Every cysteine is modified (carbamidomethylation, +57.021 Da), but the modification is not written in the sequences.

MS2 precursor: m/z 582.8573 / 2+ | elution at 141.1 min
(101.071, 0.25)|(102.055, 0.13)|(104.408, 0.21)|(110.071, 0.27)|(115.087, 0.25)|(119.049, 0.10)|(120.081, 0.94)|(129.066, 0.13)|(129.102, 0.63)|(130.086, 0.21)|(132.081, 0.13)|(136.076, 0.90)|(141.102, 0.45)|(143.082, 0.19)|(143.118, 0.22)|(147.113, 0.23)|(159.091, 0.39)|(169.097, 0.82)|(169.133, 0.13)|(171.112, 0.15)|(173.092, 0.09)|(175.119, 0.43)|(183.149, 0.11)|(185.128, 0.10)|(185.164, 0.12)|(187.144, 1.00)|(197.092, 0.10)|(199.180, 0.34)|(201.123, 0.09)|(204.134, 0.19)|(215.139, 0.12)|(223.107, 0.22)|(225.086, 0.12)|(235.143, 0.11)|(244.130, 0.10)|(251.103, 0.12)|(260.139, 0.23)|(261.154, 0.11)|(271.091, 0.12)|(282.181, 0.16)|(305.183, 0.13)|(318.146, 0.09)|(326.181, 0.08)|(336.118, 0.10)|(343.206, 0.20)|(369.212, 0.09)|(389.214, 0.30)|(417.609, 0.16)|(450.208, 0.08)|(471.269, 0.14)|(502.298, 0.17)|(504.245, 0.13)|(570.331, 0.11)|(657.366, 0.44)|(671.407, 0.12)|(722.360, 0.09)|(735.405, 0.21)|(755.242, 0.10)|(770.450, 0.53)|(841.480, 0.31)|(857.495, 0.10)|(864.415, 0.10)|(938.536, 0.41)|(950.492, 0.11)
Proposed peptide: ILPALSVQPAR
Chance of being right: 0.99
Bond coverage: 8 of 10; Organism: Bordetella bronchiseptica
Fragment ions: 175.119 is y1+; 343.206 is y3+; 471.269 is y4+; 570.331 is y5+; 657.366 is y6+; 770.450 is y7+; 841.480 is y8+; 938.536 is y9+; 326.181 is y3-NH3+; 199.180 is a2+; 101.071 is immonium Q

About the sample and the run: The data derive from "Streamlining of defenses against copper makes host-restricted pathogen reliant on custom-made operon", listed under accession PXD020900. The sample analysed here came from Bordetella bronchiseptica. Sample details: material: cells; medium: Stainer-Scholte medium. Protease used: trypsin. For these measurements the instrument was Q Exactive.